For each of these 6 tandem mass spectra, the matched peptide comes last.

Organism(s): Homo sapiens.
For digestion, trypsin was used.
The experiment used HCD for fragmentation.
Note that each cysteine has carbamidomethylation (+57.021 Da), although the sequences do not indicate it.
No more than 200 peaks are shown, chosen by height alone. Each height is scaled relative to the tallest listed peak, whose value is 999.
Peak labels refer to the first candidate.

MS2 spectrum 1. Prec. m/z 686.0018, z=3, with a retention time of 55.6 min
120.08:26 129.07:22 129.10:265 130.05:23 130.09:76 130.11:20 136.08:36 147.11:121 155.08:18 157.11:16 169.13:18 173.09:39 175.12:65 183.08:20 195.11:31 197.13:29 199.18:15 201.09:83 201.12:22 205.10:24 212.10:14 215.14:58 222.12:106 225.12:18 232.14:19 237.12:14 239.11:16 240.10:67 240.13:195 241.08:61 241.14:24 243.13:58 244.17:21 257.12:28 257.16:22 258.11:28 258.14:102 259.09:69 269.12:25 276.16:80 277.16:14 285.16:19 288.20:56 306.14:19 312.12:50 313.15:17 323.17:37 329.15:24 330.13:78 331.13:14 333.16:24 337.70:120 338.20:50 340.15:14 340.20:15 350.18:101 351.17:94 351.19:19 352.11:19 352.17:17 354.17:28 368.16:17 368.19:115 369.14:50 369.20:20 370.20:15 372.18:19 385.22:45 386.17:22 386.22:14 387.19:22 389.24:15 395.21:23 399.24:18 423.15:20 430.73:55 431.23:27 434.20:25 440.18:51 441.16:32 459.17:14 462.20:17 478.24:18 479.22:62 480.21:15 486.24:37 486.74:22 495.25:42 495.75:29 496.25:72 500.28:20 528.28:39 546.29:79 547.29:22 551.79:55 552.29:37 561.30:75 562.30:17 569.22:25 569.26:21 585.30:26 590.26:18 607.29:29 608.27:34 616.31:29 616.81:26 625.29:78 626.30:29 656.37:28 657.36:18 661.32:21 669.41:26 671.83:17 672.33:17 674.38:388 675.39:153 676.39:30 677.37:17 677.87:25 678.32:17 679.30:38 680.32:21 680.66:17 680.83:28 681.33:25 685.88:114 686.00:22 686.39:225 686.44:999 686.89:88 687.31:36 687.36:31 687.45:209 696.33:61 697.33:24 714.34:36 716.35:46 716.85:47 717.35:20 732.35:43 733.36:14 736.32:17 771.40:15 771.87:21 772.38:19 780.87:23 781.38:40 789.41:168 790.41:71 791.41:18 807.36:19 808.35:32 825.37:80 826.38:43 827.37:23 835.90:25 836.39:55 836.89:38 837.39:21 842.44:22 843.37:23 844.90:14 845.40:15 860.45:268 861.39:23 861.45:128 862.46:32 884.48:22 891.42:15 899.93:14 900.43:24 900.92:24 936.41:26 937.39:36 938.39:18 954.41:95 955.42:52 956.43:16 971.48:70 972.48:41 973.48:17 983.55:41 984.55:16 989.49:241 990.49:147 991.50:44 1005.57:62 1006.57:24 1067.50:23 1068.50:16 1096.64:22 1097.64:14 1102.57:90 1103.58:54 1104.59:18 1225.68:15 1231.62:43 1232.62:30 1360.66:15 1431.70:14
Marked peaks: 674.38 = y5; 860.45 = y7; 129.10 = y1-H2O; 989.49 = y8; 240.13 = b2; 789.41 = y6; 675.39 = y5 iso1; 990.49 = y8 iso1; 861.45 = y7 iso1; 147.11 = y1; 337.70 = y5^2; 368.19 = b3; 222.12 = b2-H2O; 258.14 = y2-H2O; 350.18 = b3-H2O; 954.41 = b8; 351.17 = b3-NH3; 1102.57 = y9; 201.09 = int(EA); 825.37 = b7; 276.16 = y2; 330.13 = int(EAE); 625.29 = b5; 130.09 = y1-NH3; 561.30 = y4; 496.25 = b4; 790.41 = y6 iso1; 971.48 = y8-H2O; 259.09 = int(EE); 240.10 = int(QE-H2O); 479.22 = b4-NH3; 696.33 = b6; 241.08 = int(EE-H2O); 243.13 = int(EL); 215.14 = int(EL-CO); 551.79 = y9^2; 430.73 = y7^2; 836.39 = y14-NH3^2; 1103.58 = y9 iso1; 955.42 = b8 iso1; 338.20 = y5^2 iso1; 312.12 = int(EAE-H2O); 716.85 = y12^2 iso1; 716.35 = y12^2; 385.22 = int(KQQ); 991.50 = y8 iso2; 826.38 = b7 iso1; 1231.62 = y10; 495.25 = y8^2; 972.48 = y8-H2O iso1; 781.38 = y13^2 iso1; 173.09 = int(EA-CO); 528.28 = int(IREE); 836.89 = y14-NH3^2 iso1; 679.30 = b6-NH3; 552.29 = y9^2 iso1; 486.24 = y8-H2O^2; 937.39 = b8-NH3; 608.27 = b5-NH3; 862.46 = y7 iso2; 808.35 = b7-NH3; 1232.62 = y10 iso1; 676.39 = y5 iso2; 495.75 = y8^2 iso1; 626.30 = b5 iso1; 616.31 = y10^2; 607.29 = b5-H2O; 257.12 = int(QQ); 680.83 = y11^2; 258.11 = int(QE); 656.37 = y5-H2O; 354.17 = int(EEL-H2O); 431.23 = y7^2 iso1; 616.81 = y10^2 iso1; 936.41 = b8-H2O; 835.90 = y14-H2O^2; 681.33 = y11^2 iso1; 900.92 = y15-NH3^2 iso1; 329.15 = int(QEA); 900.43 = y15-NH3^2; 697.33 = b6 iso1; 241.14 = b2 iso1; 780.87 = y13^2; 827.37 = b7 iso2; 1067.50 = b9; 395.21 = y6^2; 842.44 = y7-H2O; 387.19 = y3-H2O; 686.00 = precursor^3; 386.17 = int(QQE); 486.74 = y8-H2O^2 iso1; 257.16 = int(KQ); 680.32 = precursor-NH3^3; 837.39 = y14-NH3^2 iso2; 771.87 = y13-H2O^2; 717.35 = y12^2 iso2; 130.11 = y1-H2O iso1; 183.08 = int(EA-H2O); 369.20 = b3 iso1; 372.18 = int(EEL); 351.19 = b3-H2O iso1; 807.36 = b7-H2O; 1104.59 = y9 iso2; 225.12 = int(EL-H2O); 478.24 = b4-H2O; 399.24 = int(IRE); 657.36 = y5-NH3; 791.41 = y6 iso2; 590.26 = b10-NH3^2; 313.15 = b5^2; 973.48 = y8-H2O iso2; 562.30 = y4 iso1; 678.32 = b6-H2O; 672.33 = y11-H2O^2 iso1; 671.83 = y11-H2O^2; 352.17 = b3-NH3 iso1; 1068.50 = b9 iso1; 771.40 = y6-H2O; 340.20 = a3; 845.40 = y14^2 iso1; 1360.66 = y11; 844.90 = y14^2; 459.17 = int(EAEE); 1431.70 = y12; 899.93 = y15-H2O^2; 386.22 = int(KQQ) iso1; 331.13 = int(EAE) iso1; 277.16 = y2 iso1
Peptide call: [Gln->pyro-Glu]-QKQQEAEELEADIREEK
Chance of being right: 99%
Explained intensity: 67% | Measured neutral mass: 2054.984 Da

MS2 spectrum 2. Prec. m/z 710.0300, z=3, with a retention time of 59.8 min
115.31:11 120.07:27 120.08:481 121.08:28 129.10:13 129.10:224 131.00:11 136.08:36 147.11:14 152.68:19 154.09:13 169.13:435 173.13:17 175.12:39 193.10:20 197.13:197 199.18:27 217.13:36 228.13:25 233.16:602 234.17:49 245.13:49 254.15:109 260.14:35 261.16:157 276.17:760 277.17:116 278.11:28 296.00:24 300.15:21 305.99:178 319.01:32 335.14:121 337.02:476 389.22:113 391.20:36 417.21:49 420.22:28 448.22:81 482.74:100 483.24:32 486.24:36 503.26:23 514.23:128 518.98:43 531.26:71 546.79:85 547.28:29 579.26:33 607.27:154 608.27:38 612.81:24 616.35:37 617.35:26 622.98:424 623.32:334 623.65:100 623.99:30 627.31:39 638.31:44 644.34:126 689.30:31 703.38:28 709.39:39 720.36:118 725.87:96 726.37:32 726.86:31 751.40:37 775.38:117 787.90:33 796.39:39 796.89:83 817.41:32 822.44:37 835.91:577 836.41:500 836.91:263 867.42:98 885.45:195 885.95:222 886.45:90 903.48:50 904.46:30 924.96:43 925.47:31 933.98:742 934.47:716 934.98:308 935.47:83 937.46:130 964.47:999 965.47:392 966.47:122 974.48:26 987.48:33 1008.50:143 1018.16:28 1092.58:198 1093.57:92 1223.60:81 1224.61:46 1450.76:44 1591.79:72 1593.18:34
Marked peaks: 964.47 = y8; 276.17 = y2; 933.98 = y16^2; 934.47 = y16^2 iso1; 233.16 = a2; 835.91 = y14^2; 836.41 = y14^2 iso1; 120.08 = Imm-F; 169.13 = int(PV-CO); 622.98 = y16^3; 965.47 = y8 iso1; 623.32 = y16^3 iso1; 934.98 = y16^2 iso2; 836.91 = y14^2 iso2; 885.95 = y15^2 iso1; 1092.58 = y9; 197.13 = int(PV); 885.45 = y15^2; 261.16 = b2; 607.27 = y5; 644.34 = int(PVGYNL); 966.47 = y8 iso2; 335.14 = int(GYN); 720.36 = y6; 277.17 = y2 iso1; 254.15 = int(PVG); 482.74 = y8^2; 623.65 = y16^3 iso2; 867.42 = y7; 725.87 = y12^2; 1093.57 = y9 iso1; 886.45 = y15^2 iso2; 546.79 = y9^2; 448.22 = int(GYNL); 1223.60 = y10; 234.17 = a2 iso1; 417.21 = int(PVGY); 245.13 = int(FP); 1224.61 = y10 iso1; 924.96 = y16-H2O^2; 175.12 = y1; 608.27 = y5 iso1; 391.20 = y3; 136.08 = Imm-Y; 217.13 = int(FP-CO); 260.14 = int(MK); 483.24 = y8^2 iso1; 726.37 = y12^2 iso1; 925.47 = y16-H2O^2 iso1; 623.99 = y16^3 iso3; 121.08 = Imm-F iso1; 228.13 = int(NL)
Peptide call: LFPVGYNLMKPFLSEDTR via the M+1 peak
Chance of being right: 90%
Explained intensity: 78% | Measured neutral mass: 2127.068 Da (M+1 peak)

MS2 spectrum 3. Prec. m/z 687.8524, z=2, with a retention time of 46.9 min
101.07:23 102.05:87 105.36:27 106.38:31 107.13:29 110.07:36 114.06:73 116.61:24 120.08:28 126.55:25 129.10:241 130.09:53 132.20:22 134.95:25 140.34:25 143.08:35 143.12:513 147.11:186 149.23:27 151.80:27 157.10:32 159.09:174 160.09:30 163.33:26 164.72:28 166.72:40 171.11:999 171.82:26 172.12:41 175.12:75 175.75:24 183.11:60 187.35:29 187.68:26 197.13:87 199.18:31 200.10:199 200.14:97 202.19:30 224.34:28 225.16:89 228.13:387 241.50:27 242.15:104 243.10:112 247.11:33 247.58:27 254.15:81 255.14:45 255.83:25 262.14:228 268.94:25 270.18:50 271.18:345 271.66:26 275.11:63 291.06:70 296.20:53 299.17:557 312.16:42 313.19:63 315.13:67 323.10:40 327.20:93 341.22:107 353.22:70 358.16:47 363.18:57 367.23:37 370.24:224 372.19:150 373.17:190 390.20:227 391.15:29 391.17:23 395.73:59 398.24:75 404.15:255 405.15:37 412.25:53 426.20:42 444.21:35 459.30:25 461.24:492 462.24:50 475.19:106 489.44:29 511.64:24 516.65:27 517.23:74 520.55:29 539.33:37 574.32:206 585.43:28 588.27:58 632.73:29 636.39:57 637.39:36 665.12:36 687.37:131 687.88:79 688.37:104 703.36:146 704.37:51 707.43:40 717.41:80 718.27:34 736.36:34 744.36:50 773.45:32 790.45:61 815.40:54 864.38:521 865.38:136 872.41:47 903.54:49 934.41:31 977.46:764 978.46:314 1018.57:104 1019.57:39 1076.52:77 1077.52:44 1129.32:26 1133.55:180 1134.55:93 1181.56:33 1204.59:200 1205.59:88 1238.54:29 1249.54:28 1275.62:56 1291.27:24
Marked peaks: 171.11 = b2; 977.46 = y8; 299.17 = b4; 864.38 = y7; 143.12 = a2; 228.13 = int(AGV); 271.18 = a4; 978.46 = y8 iso1; 129.10 = y1-H2O; 262.14 = y2; 370.24 = a5; 1204.59 = y11; 200.10 = int(AAG); 373.17 = y3-H2O; 147.11 = y1; 1133.55 = y10; 865.38 = y7 iso1; 341.22 = int(AGVL); 242.15 = b3; 1134.55 = y10 iso1; 1205.59 = y11 iso1; 102.05 = Imm-E; 1076.52 = y9; 398.24 = b5; 1275.62 = y12; 130.09 = y1-NH3; 270.18 = int(GVL); 1077.52 = y9 iso1; 172.12 = b2 iso1; 143.08 = int(AA); 444.21 = y4-H2O; 157.10 = int(GV)
Peptide call: VAAGVLCELAQ[Deamidated]DK
Chance of being right: 99%
Explained intensity: 55% | Measured neutral mass: 1373.690 Da

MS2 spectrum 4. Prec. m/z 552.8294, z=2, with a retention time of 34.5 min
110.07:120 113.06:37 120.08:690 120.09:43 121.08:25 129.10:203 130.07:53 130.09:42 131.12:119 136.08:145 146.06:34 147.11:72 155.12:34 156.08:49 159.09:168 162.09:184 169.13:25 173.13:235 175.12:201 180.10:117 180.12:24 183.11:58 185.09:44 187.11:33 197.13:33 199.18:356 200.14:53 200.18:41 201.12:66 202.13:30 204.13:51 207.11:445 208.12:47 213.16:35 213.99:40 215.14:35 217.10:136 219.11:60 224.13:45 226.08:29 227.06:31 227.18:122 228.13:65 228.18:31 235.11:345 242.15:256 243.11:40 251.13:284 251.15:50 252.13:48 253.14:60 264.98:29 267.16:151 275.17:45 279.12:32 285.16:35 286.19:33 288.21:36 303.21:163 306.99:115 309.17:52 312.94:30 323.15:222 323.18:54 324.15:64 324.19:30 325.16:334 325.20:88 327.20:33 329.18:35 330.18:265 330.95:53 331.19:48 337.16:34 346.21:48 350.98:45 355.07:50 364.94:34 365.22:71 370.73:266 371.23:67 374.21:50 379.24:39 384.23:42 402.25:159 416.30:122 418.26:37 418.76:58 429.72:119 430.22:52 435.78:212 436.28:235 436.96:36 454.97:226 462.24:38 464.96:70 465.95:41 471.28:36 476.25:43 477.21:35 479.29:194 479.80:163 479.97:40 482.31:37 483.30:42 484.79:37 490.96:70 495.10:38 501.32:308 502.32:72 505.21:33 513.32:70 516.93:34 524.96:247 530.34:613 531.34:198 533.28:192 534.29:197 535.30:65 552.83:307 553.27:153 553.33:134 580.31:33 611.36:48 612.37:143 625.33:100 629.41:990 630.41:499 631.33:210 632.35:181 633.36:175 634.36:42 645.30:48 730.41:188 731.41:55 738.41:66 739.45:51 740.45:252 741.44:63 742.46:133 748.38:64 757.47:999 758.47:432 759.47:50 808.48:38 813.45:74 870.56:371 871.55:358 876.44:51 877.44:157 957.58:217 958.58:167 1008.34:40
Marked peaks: 757.47 = y6; 629.41 = y5; 120.08 = Imm-F; 530.34 = y4; 630.41 = y5 iso1; 207.11 = a2; 758.47 = y6 iso1; 870.56 = y7; 871.55 = y7 iso1; 235.11 = b2; 370.73 = y6-NH3^2; 330.18 = b3-H2O; 242.15 = int(LQ); 740.45 = y6-NH3; 436.28 = y7^2 iso1; 173.13 = int(SL-CO); 957.58 = y8; 435.78 = y7^2; 129.10 = y1-H2O; 531.34 = y4 iso1; 479.29 = y8^2; 958.58 = y8 iso1; 303.21 = y2; 479.80 = y8^2 iso1; 217.10 = b2-H2O; 416.30 = y3; 147.11 = y1; 513.32 = y4-NH3; 371.23 = y6-NH3^2 iso1; 201.12 = int(SL); 228.13 = int(QV); 183.11 = int(SL-H2O); 200.14 = int(QV-CO); 759.47 = y6 iso2; 331.19 = b3-H2O iso1; 208.12 = a2 iso1; 476.25 = b4; 384.23 = int(NIR); 130.09 = y1-NH3; 483.30 = int(VNIR); 379.24 = y6^2; 329.18 = int(SLQ); 286.19 = y2-NH3; 327.20 = int(VNI); 121.08 = Imm-F iso1
Peptide call: FSLQVNIRK
Chance of being right: 99%
Explained intensity: 51% | Measured neutral mass: 1103.644 Da

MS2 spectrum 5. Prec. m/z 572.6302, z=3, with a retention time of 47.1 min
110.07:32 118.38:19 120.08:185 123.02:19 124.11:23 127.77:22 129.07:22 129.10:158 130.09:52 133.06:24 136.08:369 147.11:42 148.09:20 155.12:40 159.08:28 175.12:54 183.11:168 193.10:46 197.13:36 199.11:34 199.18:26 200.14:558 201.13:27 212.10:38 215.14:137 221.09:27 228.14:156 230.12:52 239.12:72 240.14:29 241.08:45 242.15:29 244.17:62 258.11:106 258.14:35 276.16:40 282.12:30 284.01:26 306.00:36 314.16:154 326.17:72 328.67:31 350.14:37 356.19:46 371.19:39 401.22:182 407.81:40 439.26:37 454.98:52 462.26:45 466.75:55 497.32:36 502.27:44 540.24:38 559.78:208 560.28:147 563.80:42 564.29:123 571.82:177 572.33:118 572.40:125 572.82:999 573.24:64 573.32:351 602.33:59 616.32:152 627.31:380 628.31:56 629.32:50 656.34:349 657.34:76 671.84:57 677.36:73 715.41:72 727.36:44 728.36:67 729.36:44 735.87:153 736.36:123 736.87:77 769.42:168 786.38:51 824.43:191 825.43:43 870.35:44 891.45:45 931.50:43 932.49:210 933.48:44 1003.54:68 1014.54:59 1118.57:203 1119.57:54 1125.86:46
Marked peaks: 200.14 = a2; 136.08 = Imm-Y; 656.34 = y6; 932.49 = y8; 559.78 = y10^2; 1118.57 = y10; 769.42 = y7; 129.10 = y1-H2O; 228.14 = b2; 735.87 = y13-H2O^2; 616.32 = y11^2; 560.28 = y10^2 iso1; 736.36 = y13-NH3^2; 258.11 = int(QE); 736.87 = y13-NH3^2 iso1; 657.34 = y6 iso1; 1003.54 = y9; 671.84 = y12-H2O^2; 466.75 = y8^2; 1119.57 = y10 iso1; 230.12 = int(QE-CO); 130.09 = y1-NH3; 356.19 = b3; 462.26 = y4; 502.27 = y9^2; 147.11 = y1; 276.16 = y2; 371.19 = int(LQE); 350.14 = int(N[Deamidated]AY); 258.14 = y2-H2O; 110.07 = Imm-H; 328.67 = y6^2; 282.12 = int(GHS); 242.15 = int(LQ)
Peptide call: NLQEIN[Deamidated]AYIGHSVEK
Chance of being right: 99%
Explained intensity: 43% | Measured neutral mass: 1714.869 Da

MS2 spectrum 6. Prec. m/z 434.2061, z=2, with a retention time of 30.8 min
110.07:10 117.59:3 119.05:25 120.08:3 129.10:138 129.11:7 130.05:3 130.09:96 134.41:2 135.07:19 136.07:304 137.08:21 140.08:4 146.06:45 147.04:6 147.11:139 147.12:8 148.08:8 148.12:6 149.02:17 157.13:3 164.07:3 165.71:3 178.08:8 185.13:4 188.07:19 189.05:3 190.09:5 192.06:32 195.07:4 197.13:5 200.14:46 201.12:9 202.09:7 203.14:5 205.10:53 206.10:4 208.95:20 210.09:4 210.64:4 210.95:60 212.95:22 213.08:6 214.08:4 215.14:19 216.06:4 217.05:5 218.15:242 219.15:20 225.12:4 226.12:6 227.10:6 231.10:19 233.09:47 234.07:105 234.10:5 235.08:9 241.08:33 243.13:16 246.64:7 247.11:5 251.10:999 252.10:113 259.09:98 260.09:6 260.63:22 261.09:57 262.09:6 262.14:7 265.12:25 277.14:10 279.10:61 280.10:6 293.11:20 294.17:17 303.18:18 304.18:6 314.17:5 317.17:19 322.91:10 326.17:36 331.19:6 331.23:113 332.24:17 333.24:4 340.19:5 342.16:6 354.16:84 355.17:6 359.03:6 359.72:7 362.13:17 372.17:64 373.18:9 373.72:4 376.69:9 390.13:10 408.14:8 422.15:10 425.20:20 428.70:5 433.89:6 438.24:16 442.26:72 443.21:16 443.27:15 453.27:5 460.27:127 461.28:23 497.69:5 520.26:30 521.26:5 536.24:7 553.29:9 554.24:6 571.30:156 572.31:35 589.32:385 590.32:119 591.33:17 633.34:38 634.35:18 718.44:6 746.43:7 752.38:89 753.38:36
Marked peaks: 251.10 = a2; 589.32 = y5; 136.07 = Imm-Y; 218.15 = y2; 571.30 = y5-H2O; 147.11 = y1; 129.10 = y1-H2O; 460.27 = y4; 590.32 = y5 iso1; 331.23 = y3; 252.10 = a2 iso1; 259.09 = int(EE); 130.09 = y1-NH3; 752.38 = y6; 354.16 = int(EEI-H2O); 442.26 = y4-H2O; 372.17 = int(EEI); 279.10 = b2; 261.09 = b2-H2O; 200.14 = y2-H2O; 753.38 = y6 iso1; 572.31 = y5-H2O iso1; 241.08 = int(EE-H2O); 265.12 = int(YE-CO); 461.28 = y4 iso1; 137.08 = Imm-Y iso1; 219.15 = y2 iso1; 293.11 = int(YE); 425.20 = precursor-H2O^2; 215.14 = int(EI-CO); 231.10 = int(EE-CO); 591.33 = y5 iso2; 332.24 = y3 iso1; 243.13 = int(EI); 443.21 = int(EEIA); 443.27 = y4-H2O iso1; 390.13 = b3-H2O; 422.15 = int(YEE); 373.18 = int(EEI) iso1; 201.12 = y2-NH3; 376.69 = y6^2; 408.14 = b3; 260.09 = int(EE) iso1; 148.12 = y1 iso1; 355.17 = int(EEI-H2O) iso1; 262.09 = b2-H2O iso1; 280.10 = b2 iso1; 314.17 = int(EIA); 185.13 = int(IA); 225.12 = int(EI-H2O); 333.24 = y3 iso2; 157.13 = int(IA-CO)
Peptide call: N[Deamidated]YEEIAK
Chance of being right: 99%
Explained intensity: 80% | Measured neutral mass: 866.398 Da